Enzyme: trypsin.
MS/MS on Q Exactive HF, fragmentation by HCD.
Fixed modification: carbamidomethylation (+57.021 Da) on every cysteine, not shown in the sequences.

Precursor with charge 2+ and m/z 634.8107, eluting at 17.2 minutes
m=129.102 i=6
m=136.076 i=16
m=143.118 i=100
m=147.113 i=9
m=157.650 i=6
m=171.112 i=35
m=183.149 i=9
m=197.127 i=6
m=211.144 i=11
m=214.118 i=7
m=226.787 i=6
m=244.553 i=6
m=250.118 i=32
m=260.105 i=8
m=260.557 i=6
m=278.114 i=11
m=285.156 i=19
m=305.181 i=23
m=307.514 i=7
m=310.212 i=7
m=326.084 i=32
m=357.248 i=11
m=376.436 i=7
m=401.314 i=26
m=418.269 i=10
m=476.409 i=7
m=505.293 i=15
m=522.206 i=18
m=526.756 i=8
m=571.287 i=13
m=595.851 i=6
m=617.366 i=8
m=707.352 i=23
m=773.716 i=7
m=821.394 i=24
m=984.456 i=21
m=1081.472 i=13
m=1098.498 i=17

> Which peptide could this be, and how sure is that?
AVNYNSDSIGTK, high

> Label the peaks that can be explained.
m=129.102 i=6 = y1-H2O+
m=136.076 i=16 = Imm-Y
m=143.118 i=100 = a2+
m=147.113 i=9 = y1+
m=157.650 i=6 = n/a
m=171.112 i=35 = b2+
m=183.149 i=9 = n/a
m=197.127 i=6 = n/a
m=211.144 i=11 = n/a
m=214.118 i=7 = internal VN
m=226.787 i=6 = n/a
m=244.553 i=6 = n/a
m=250.118 i=32 = internal NY-CO
m=260.105 i=8 = n/a
m=260.557 i=6 = n/a
m=278.114 i=11 = internal NY
m=285.156 i=19 = b3+
m=305.181 i=23 = y3+
m=307.514 i=7 = n/a
m=310.212 i=7 = n/a
m=326.084 i=32 = n/a
m=357.248 i=11 = n/a
m=376.436 i=7 = n/a
m=401.314 i=26 = n/a
m=418.269 i=10 = y4+
m=476.409 i=7 = n/a
m=505.293 i=15 = y5+
m=522.206 i=18 = n/a
m=526.756 i=8 = n/a
m=571.287 i=13 = n/a
m=595.851 i=6 = n/a
m=617.366 i=8 = n/a
m=707.352 i=23 = y7+
m=773.716 i=7 = n/a
m=821.394 i=24 = y8+
m=984.456 i=21 = y9+
m=1081.472 i=13 = y10-NH3+
m=1098.498 i=17 = y10+

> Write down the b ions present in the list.
b2 and b3.

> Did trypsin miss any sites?
Count: 0.